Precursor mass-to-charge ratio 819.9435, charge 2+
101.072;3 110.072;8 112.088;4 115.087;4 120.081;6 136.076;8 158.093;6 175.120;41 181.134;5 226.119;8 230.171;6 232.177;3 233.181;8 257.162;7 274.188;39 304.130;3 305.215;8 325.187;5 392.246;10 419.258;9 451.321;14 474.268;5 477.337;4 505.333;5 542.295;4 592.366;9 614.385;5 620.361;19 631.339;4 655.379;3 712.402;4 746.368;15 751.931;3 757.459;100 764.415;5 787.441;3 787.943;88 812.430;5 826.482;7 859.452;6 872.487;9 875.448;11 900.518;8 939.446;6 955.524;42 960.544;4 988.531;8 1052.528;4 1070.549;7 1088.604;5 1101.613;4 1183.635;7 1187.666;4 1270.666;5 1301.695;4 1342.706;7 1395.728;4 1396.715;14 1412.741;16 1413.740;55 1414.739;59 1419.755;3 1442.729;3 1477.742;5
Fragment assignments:
m/z 175.120: y1 +R
m/z 274.188: y2 +V
m/z 474.268: y4 +AE
m/z 757.459: y7 +GII
m/z 872.487: y8 +D
m/z 392.246: b1 +[TMTpro]-S
m/z 505.333: b2 +L
m/z 620.361: b3 +D
m/z 939.446: b6 +M[Oxidation]DG
m/z 1052.528: b7 +I
m/z 158.093: y1-NH3
m/z 257.162: y2-NH3
m/z 955.524: y9-CH4SO
m/z 1070.549: y10-CH4SO
m/z 1183.635: y11-CH4SO
m/z 875.448: b6-CH4SO
m/z 988.531: b7-CH4SO
m/z 1101.613: b8-CH4SO
m/z 1301.695: b10-CH4SO
m/z 477.337: a2
m/z 592.366: a3
m/z 787.943: precursor-CH4SO(2+)
m/z 112.088: R-NH3 immonium
m/z 305.215: whole tag
What it could be:
1. [TMTpro]-SLDM[Oxidation]DGIIAEVR	99%
Elemental formula: C63[13C]7H120N16[15N]2O24S
Monoisotopic mass: 1637.8619 Da
Explained intensity: 56%
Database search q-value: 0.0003
From protein: Keratin, type II cytoskeletal 8 (Krt8, P11679)
Location: 259-270
Protein's organism: Mus musculus
Precursor neutral mass: 1637.872 Da
Stretches of unproven order: A9-E10

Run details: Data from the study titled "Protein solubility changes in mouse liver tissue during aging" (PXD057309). In terms of species, the sample is from Mus musculus. Cleavage enzyme: trypsin. Mass spectrometer: Orbitrap Exploris 480. Fragmentation method: HCD.